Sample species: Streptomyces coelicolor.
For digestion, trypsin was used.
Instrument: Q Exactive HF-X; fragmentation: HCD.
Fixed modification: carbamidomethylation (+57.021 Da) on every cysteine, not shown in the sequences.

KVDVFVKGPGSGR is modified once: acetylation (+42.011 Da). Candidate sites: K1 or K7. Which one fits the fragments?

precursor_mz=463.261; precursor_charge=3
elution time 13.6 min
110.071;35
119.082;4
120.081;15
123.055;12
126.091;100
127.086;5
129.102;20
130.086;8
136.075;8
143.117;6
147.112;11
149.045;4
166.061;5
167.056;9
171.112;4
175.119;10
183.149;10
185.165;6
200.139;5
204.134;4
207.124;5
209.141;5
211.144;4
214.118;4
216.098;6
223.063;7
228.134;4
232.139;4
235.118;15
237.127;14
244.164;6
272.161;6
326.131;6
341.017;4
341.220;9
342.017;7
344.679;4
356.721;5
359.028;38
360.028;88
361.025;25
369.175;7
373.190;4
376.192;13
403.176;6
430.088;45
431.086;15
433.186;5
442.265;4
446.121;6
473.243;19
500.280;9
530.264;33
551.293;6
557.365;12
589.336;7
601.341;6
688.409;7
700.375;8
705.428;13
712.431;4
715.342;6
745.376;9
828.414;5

The peptide is KVDVFVK[Acetyl]GPGSGR, with the modification on K7. The signal assigned to b(5) at 589.336, b(6) at 688.409 and y(7) at 700.375 is compatible with K7 and not with K1.

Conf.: secure
What each peak is: imm(F) at 120.081 | imm(K(ac)-NH3) at 126.091 | imm(K(ac)) at 143.117 | y(1) at 175.119 | b(2)-NH3 at 211.144 | y(2) at 232.139 | y(5)^2 at 237.127 | y(4) at 376.192 | b(4) at 442.265 | y(5) at 473.243 | y(6) at 530.264 | b(5) at 589.336 | b(6) at 688.409 | y(7) at 700.375